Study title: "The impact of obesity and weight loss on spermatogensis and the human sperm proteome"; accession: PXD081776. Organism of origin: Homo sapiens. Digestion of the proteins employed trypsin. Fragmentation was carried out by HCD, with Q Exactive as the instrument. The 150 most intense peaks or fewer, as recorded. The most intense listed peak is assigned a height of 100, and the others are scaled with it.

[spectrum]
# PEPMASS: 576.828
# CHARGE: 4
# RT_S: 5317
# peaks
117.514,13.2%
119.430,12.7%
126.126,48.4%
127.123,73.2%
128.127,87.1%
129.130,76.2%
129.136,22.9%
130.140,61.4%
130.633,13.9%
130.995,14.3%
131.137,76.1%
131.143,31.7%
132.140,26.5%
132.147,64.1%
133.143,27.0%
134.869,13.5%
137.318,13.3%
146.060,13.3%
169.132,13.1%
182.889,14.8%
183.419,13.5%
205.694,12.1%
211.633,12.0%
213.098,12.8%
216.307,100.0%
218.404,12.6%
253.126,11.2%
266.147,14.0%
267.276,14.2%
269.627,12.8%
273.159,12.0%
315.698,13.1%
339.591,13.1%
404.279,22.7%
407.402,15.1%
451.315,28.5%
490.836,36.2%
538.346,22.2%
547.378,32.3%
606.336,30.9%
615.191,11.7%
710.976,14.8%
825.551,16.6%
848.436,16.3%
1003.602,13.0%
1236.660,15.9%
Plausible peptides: {"(tmtpro)-VSDQNS(ph)PVLPK(tmtpro)K(tmtpro)": "very high, 99%"}
Mods: a TMTpro tag on the N-terminus, phosphorylation on S6, a TMTpro tag on K11 and a TMTpro tag on K12 | Formula: C81[13C]21H174N19[15N]6O31P | Intensity explained: 61% | Cleavages seen: 6 of 11 | Taxon: Homo sapiens
Assigned peaks:
128.127  reporter ion
129.130  reporter ion
131.137  reporter ion
127.123  reporter ion
132.147  reporter ion
130.140  reporter ion
126.126  reporter ion
490.836  y3^2
547.378  y4^2
131.143  reporter ion
606.336  b3
451.315  y1
133.143  reporter ion
132.140  reporter ion
129.136  reporter ion
404.279  b1
848.436  b5